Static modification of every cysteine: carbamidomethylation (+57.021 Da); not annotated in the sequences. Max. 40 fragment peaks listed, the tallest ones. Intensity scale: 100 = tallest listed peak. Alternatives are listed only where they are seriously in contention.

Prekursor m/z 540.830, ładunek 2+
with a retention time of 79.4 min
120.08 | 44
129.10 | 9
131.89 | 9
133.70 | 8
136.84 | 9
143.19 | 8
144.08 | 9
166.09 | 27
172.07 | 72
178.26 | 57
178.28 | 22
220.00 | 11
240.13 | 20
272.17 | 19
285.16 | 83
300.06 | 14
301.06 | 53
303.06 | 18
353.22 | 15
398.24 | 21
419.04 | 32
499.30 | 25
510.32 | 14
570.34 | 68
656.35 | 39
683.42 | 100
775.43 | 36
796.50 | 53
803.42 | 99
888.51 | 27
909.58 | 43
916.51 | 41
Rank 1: (+43.01)-QLLLANIPR, 0.90
Molecular formula: C48H85N15O13 | Theoretical neutral mass: 1079.6451 Da | Matched intensity: 45% | Cleavages seen: 6 of 8 | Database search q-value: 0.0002 | From protein: 11-beta-hydroxysteroid dehydrogenase type 2 (Hsd11b2, P51661) | Location: 281-289 | Protein's organism: Mus musculus | Precursor neutral mass: 1079.645 Da | Order not fixed by the main ion series: N6-I7, P8-R9
Peak annotations: y2 at 272.17 | y4 at 499.30 | y5 at 570.34 | y6 at 683.42 | y7 at 796.50 | y8 at 909.58 | b1 at 172.07 | b2 at 285.16 | b3 at 398.24 | a1 at 144.08

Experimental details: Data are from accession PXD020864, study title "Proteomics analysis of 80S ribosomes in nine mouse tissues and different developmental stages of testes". Sample source (organism): Mus musculus. The digest was prepared with trypsin. Instrument: Orbitrap Fusion Lumos, HCD.